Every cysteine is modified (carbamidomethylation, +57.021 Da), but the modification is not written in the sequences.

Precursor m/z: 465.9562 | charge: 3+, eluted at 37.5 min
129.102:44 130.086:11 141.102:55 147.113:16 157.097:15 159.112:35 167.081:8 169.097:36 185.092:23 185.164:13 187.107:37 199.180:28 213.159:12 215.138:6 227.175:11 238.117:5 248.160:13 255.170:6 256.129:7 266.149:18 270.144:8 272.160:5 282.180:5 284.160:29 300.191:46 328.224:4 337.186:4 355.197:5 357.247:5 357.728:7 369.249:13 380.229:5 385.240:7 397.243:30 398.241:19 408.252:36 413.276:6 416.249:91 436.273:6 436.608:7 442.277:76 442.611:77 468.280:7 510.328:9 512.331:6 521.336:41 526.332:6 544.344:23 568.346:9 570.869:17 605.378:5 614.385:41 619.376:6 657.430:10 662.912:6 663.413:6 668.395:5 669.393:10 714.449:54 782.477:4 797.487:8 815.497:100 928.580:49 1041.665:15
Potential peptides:
#1 APSVIITGLKPATK (0.99)
Modified residues: none
Formula: C64H114N16O18
Calculated mass: 1394.8497 Da
Precursor error: -2.1 ppm
Bonds covered: 12 of 13
Precursor neutral mass: 1394.847 Da
Order not shown by the fragments: P11-A12
Explained peaks: 129.102 is y1-H2O; 130.086 is y1-NH3; 141.102 is a2; 147.113 is y1; 157.097 is PS-CO internal; 159.112 is SV-CO internal; 167.081 is PS-H2O internal; 169.097 is b2; 185.092 is PS internal; 185.164 is VI-CO internal; 187.107 is SV internal; 199.180 is II-CO internal; 213.159 is VI internal; 215.138 is IT internal; 227.175 is II internal; 238.117 is b3-H2O; 248.160 is y2; 256.129 is b3; 266.149 is PSV-H2O internal; 270.144 is PAT internal; 272.160 is ITG internal; 282.180 is SVI-H2O internal; 284.160 is PSV internal; 300.191 is SVI internal; 328.224 is IIT internal; 337.186 is b4-H2O; 355.197 is b4; 357.728 is y7++; 397.243 is PSVI internal; 398.241 is y4-H2O; 408.252 is y8++; 413.276 is SVII internal; 416.249 is y4; 442.277 is y13+++; 442.611 is y13+++ 13C; 468.280 is b5; 510.328 is PSVII internal; 512.331 is y10-H2O++; 521.336 is y10++; 526.332 is y5-H2O; 544.344 is y5; 570.869 is y11++; 605.378 is y12-H2O++; 614.385 is y12++; 657.430 is y6; 662.912 is y13++; 663.413 is y13++ 13C; 714.449 is y7; 797.487 is y8-H2O; 815.497 is y8; 928.580 is y9; 1041.665 is y10

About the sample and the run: Conditions of this sample: run type: standard. The fragments were produced by HCD. Material: synthetic peptides.